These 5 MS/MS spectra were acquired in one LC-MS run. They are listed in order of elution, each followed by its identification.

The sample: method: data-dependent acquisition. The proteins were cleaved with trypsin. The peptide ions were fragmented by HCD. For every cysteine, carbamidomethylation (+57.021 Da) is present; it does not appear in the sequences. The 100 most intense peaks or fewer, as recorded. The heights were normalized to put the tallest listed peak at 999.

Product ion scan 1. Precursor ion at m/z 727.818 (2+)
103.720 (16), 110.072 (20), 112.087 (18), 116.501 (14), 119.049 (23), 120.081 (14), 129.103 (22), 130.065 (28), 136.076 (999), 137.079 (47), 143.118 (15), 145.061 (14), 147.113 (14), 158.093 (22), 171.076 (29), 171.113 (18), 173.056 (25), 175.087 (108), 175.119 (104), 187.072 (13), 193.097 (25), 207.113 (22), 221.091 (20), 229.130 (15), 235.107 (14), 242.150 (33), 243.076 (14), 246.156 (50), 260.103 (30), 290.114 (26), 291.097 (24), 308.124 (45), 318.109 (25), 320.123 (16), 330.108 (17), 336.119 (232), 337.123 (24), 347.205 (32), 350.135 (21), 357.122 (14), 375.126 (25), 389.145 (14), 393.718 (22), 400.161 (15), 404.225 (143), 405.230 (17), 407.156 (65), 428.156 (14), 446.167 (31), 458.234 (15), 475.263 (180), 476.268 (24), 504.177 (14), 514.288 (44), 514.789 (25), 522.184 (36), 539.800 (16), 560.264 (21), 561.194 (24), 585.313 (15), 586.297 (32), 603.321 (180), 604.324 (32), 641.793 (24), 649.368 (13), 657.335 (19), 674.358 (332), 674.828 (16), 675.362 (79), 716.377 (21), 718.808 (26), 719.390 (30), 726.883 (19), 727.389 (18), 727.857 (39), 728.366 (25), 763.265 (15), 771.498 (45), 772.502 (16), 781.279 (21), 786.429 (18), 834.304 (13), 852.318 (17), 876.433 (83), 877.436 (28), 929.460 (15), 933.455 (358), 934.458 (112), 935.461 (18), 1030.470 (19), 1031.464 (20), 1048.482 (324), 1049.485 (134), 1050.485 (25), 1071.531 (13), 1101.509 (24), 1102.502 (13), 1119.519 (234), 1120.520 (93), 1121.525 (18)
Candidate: DGYADGW[Oxidation]AQAGTAR [fairly confident, 90%]
Mods: oxidation on W7; Chemical formula: C61H87N19O23
Annotated peaks: 112.087 [immonium R-NH3], 136.076 [immonium Y], 137.079 [immonium Y 13C], 145.061 [a2+], 158.093 [y1-NH3+], 173.056 [b2+], 175.119 [y1+], 187.072 [int AD], 193.097 [int GY-CO], 207.113 [int YA-CO], 221.091 [int GY], 229.130 [y2-NH3+], 235.107 [int YA], 246.156 [y2+], 260.103 [int GW[Oxidation]], 308.124 [a3+], 318.109 [b3-H2O+], 336.119 [b3+], 337.123 [b3+ 13C], 347.205 [y3+], 350.135 [int YAD], 389.145 [b4-H2O+], 404.225 [y4+], 405.230 [y4+ 13C], 407.156 [b4+], 446.167 [int ADGW[Oxidation]], 458.234 [y5-NH3+], 475.263 [y5+], 476.268 [y5+ 13C], 504.177 [b5-H2O+], 522.184 [b5+], 560.264 [y11++], 561.194 [b6-H2O+], 585.313 [y6-H2O+], 586.297 [y6-NH3+], 603.321 [y6+], 604.324 [y6+ 13C], 641.793 [y12++], 657.335 [y7-NH3+], 674.358 [y7+], 675.362 [y7+ 13C], 718.808 [parent-H2O++], 763.265 [b7-H2O+], 781.279 [b7+], 834.304 [b8-H2O+], 852.318 [b8+], 876.433 [y8+], 877.436 [y8+ 13C], 933.455 [y9+], 934.458 [y9+ 13C], 935.461 [y9+ 13C2], 1030.470 [y10-H2O+], 1031.464 [y10-NH3+], 1048.482 [y10+], 1049.485 [y10+ 13C], 1050.485 [y10+ 13C2], 1101.509 [y11-H2O+], 1119.519 [y11+], 1120.520 [y11+ 13C], 1121.525 [y11+ 13C2]

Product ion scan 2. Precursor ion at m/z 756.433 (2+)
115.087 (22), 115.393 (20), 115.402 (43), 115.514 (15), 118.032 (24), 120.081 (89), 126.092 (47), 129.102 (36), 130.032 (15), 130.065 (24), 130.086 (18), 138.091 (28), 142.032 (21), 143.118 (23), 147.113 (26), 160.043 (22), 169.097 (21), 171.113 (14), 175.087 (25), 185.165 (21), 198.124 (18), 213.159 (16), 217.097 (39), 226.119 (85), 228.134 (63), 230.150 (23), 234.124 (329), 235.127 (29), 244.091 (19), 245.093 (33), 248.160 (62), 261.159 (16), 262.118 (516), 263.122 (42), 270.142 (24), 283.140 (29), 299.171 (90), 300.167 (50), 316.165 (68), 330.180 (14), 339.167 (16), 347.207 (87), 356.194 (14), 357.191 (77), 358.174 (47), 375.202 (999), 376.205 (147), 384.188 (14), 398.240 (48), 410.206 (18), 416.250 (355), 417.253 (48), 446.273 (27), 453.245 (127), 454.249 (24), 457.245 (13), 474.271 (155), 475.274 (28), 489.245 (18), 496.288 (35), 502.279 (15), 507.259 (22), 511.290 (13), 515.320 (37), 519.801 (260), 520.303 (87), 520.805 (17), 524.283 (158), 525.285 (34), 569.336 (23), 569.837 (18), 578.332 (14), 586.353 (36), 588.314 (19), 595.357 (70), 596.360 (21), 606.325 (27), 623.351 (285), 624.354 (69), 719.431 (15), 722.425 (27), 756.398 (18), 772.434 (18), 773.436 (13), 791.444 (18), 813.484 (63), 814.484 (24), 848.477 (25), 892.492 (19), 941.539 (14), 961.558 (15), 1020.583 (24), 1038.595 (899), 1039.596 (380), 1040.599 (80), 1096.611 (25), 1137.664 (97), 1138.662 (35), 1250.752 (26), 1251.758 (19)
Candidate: NFLVPQGK[Acetyl]AVPATK [fairly confident, 90%]
Mods: acetylation on K8; Chemical formula: C70H114N18O19
Annotated peaks: 120.081 [immonium F], 126.092 [immonium K(ac)-NH3], 129.102 [y1-H2O+], 130.086 [y1-NH3+], 143.118 [immonium K(ac)], 147.113 [y1+], 169.097 [int PA], 171.113 [int AV], 185.165 [int LV-CO], 198.124 [int PQ-CO], 213.159 [int LV], 226.119 [int PQ], 228.134 [int GK[Acetyl]], 230.150 [y2-H2O+], 234.124 [a2+], 235.127 [a2+ 13C], 245.093 [b2-NH3+], 248.160 [y2+], 261.159 [int FL], 262.118 [b2+], 263.122 [b2+ 13C], 270.142 [int PAT], 283.140 [int PQG], 299.171 [int GK[Acetyl]A], 347.207 [a3+], 356.194 [int QGK[Acetyl]], 357.191 [b3-H2O+], 358.174 [b3-NH3+], 375.202 [b3+], 376.205 [b3+ 13C], 398.240 [y4-H2O+], 416.250 [y4+], 417.253 [y4+ 13C], 446.273 [a4+], 453.245 [int PQGK[Acetyl]], 454.249 [int PQGK[Acetyl] 13C], 457.245 [b4-NH3+], 474.271 [b4+], 475.274 [b4+ 13C], 511.290 [y10-NH3++], 515.320 [y5+], 519.801 [y10++], 520.303 [y10++ 13C], 520.805 [y10++ 13C2], 524.283 [int PQGK[Acetyl]A], 525.285 [int PQGK[Acetyl]A 13C], 569.336 [y11++], 569.837 [y11++ 13C], 586.353 [y6+], 623.351 [int PQGK[Acetyl]AV], 624.354 [int PQGK[Acetyl]AV 13C], 813.484 [y8+], 814.484 [y8+ 13C], 941.539 [y9+], 1020.583 [y10-H2O+], 1038.595 [y10+], 1039.596 [y10+ 13C], 1040.599 [y10+ 13C2], 1096.611 [b10+], 1137.664 [y11+], 1138.662 [y11+ 13C], 1250.752 [y12+], 1251.758 [y12+ 13C]

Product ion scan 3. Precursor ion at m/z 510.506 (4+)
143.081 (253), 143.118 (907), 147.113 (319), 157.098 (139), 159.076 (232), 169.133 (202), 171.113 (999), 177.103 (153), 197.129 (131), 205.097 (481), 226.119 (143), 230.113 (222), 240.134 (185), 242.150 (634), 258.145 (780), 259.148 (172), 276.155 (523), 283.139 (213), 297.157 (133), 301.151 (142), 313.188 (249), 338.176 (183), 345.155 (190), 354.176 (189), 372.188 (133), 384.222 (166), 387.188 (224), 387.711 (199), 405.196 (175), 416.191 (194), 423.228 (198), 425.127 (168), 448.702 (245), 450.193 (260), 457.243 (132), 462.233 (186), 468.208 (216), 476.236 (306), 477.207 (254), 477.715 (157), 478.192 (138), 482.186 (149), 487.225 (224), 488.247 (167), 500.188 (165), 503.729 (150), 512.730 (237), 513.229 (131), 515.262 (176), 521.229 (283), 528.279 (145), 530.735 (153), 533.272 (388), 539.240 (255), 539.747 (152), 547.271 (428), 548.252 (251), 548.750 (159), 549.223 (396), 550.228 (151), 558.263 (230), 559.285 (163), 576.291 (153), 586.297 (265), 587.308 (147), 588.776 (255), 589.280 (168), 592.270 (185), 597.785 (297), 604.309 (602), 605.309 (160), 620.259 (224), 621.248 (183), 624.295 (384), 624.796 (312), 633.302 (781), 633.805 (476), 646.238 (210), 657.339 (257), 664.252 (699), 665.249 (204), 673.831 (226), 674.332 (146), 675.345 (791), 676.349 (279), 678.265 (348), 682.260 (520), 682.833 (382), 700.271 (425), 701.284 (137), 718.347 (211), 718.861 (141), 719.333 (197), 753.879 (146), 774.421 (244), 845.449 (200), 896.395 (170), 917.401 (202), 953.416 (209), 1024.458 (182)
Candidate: FGVSAAAAVAVAAGPVEAAEEK and an aluminium ion in place of three protons (+23.958 Da), position not fixed by the fragments [fairly confident, 90%]
Annotated peaks: 143.081 [int AA], 143.118 [int AV-CO], 147.113 [y1+], 157.098 [int GV], 159.076 [int SA], 169.133 [int PV-CO], 171.113 [int AV], 177.103 [a2+], 197.129 [int PV], 205.097 [b2+], 226.119 [int AGP], 230.113 [int SAA], 242.150 [int AAV], 258.145 [y2-H2O+], 259.148 [y2-H2O+ 13C], 276.155 [y2+], 297.157 [int AAGP], 301.151 [int SAAA], 313.188 [int AAAV], 387.188 [y3-H2O+], 405.196 [y3+], 425.127 [int E[Cation:Al]AAE], 448.702 [y8++], 462.233 [b5+], 468.208 [y9-H2O++], 476.236 [y4+], 477.207 [y9++], 503.729 [y10-H2O++], 512.730 [y10++], 513.229 [y10++ 13C], 515.262 [b6-H2O+], 533.272 [b6+], 539.240 [y11-H2O++], 547.271 [y5+], 548.252 [y11++], 548.750 [y11++ 13C], 586.297 [b7-H2O+], 588.776 [y12-H2O++], 589.280 [y12-H2O++ 13C], 597.785 [y12++], 604.309 [b7+], 605.309 [b7+ 13C], 621.248 [int PVE[Cation:Al]AAE], 624.295 [y13-H2O++], 624.796 [y13-H2O++ 13C], 633.302 [y13++], 633.805 [y13++ 13C], 657.339 [b8-H2O+], 673.831 [y14-H2O++], 674.332 [y14-H2O++ 13C], 675.345 [b8+], 676.349 [b8+ 13C], 682.260 [y6-H2O+], 682.833 [y14++], 700.271 [y6+], 718.347 [y15++], 753.879 [y16++], 774.421 [b9+], 845.449 [b10+], 896.395 [y8+], 953.416 [y9+], 1024.458 [y10+]

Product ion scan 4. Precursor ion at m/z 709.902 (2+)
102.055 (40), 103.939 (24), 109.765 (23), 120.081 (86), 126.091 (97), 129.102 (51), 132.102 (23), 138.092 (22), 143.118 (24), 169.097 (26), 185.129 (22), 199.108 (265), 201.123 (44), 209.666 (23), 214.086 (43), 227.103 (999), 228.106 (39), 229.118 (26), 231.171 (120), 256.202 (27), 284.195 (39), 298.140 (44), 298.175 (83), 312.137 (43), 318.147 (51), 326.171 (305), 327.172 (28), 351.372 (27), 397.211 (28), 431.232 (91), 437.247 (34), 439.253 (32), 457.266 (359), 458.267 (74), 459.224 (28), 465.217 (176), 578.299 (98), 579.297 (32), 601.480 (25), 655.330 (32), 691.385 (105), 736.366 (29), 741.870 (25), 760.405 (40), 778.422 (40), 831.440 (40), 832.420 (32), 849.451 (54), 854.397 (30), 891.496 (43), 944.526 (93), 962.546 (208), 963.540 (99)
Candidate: FM[Oxidation]K[Acetyl]IISLAPEVL [fairly confident, 85%] / something else [doubtful, 15%]
Mods: oxidation on M2 and acetylation on K3; Chemical formula: C67H111N13O18S
Annotated peaks: 102.055 [immonium E], 120.081 [immonium F], 126.091 [immonium K(ac)-NH3], 132.102 [y1+], 143.118 [immonium K(ac)], 231.171 [y2+], 298.140 [int APE], 326.171 [int PEV], 327.172 [int PEV 13C], 397.211 [int APEV], 431.232 [int M[Oxidation]K[Acetyl]I], 437.247 [b7-H2O++], 439.253 [y4-H2O+], 457.266 [y4+], 458.267 [y4+ 13C], 465.217 [b3+], 578.299 [b4+], 579.297 [b4+ 13C], 691.385 [b5+], 760.405 [b6-H2O+], 778.422 [b6+], 891.496 [b7+], 944.526 [b8-H2O+], 962.546 [b8+]

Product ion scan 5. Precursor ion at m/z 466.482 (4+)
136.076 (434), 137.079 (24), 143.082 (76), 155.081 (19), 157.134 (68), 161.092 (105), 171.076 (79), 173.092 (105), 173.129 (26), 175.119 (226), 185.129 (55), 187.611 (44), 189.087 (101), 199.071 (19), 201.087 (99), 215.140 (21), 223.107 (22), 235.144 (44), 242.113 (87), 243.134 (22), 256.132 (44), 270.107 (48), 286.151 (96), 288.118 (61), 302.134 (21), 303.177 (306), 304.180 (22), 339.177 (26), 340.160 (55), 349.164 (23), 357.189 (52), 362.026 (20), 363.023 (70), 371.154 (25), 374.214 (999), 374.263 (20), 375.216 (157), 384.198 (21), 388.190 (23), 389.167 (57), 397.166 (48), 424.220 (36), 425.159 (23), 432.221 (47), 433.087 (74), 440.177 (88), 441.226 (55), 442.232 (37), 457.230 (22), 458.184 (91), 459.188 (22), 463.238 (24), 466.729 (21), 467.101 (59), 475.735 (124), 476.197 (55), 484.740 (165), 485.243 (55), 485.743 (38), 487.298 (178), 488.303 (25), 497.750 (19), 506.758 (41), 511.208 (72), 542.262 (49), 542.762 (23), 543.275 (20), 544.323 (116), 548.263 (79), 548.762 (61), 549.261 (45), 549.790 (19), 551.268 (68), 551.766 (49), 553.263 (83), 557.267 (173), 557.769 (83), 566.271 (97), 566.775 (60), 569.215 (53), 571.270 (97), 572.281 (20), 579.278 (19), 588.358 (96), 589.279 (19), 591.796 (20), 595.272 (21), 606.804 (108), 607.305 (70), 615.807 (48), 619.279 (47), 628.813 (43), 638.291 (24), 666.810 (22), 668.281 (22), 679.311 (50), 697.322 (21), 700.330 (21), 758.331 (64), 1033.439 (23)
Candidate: STAESIVYSALETLAQR with an aluminium ion in place of three protons (+23.958 Da); the site is not settled [fairly confident, 90%]
Annotated peaks: 136.076 [immonium Y], 137.079 [immonium Y 13C], 155.081 [int TA-H2O], 157.134 [int AL-CO], 161.092 [a2+], 171.076 [b2-H2O+], 173.092 [int TA], 175.119 [y1+], 185.129 [int AL], 187.611 [y3++], 189.087 [b2+], 201.087 [int AE], 215.140 [int TL], 242.113 [b3-H2O+], 270.107 [int AES-H2O], 286.151 [y2-NH3+], 288.118 [int AES], 302.134 [int TAE], 303.177 [y2+], 304.180 [y2+ 13C], 357.189 [y3-NH3+], 371.154 [b4-H2O+], 374.214 [y3+], 375.216 [y3+ 13C], 389.167 [b4+], 425.159 [int SALE[Cation:Al]], 458.184 [b5-H2O+], 459.188 [b5-H2O+ 13C], 463.238 [y8++], 476.197 [b5+], 487.298 [y4+], 488.303 [y4+ 13C], 497.750 [y9-H2O++], 506.758 [y9++], 571.270 [b6-H2O+], 579.278 [y10-H2O++], 589.279 [b6+], 628.813 [y11-H2O++]